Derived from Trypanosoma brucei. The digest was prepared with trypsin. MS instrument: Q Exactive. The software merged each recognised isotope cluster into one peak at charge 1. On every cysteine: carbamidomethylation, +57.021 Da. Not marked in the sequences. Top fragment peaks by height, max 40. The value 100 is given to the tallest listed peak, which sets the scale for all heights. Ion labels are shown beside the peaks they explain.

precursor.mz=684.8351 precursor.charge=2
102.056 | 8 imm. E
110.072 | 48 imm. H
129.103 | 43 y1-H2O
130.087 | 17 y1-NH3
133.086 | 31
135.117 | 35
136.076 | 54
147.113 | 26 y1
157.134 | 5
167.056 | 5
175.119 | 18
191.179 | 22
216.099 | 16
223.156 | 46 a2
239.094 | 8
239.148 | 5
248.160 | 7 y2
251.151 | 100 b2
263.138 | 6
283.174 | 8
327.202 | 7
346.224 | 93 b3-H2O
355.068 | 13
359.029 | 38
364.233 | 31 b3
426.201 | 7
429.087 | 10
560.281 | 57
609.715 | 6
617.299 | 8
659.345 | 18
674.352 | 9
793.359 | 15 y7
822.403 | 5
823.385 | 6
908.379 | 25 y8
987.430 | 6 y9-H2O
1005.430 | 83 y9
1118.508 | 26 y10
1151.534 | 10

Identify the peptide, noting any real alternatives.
{"HLLPN(deam)AETDETK": "high"}

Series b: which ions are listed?
b2 and b3.

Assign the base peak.
The annotation at m/z 251.151 is b2, which stands for the first 2 residues (HL), charge 1+.